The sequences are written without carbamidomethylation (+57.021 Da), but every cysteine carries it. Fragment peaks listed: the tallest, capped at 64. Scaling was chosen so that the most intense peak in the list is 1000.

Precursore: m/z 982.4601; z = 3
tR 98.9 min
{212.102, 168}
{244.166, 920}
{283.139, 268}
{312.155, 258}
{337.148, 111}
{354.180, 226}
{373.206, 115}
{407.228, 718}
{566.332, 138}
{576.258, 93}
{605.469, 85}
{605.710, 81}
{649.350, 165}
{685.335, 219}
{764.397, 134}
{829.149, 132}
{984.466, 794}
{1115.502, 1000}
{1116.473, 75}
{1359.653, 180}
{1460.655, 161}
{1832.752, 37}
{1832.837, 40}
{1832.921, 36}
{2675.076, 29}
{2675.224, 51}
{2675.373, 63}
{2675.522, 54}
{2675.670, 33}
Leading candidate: DTLPNAALVAMCASATGSVMGYDEIYPK (toss-up)
Measured neutral mass: 2944.358 Da
Marked peaks: y2 = 244.17 | y3 = 407.23 | y5 = 649.35 | y8 = 984.47 | y9 = 1115.50 | b3-H2O = 312.16 | PN internal = 212.10 | PNA internal = 283.14 | PNAA internal = 354.18 | PNAALV internal = 566.33

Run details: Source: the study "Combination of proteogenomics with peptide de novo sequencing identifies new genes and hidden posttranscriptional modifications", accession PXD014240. The biological source of the sample is Sordaria macrospora. Experimental condition: strain: R19027 (wild type); genotype: wild type; genome: PRJNA391581; material: mycelium; time: 7 days; medium: BMM liquid medium; method: trypsin digestion, pH 8. Enzyme used for proteolysis: trypsin.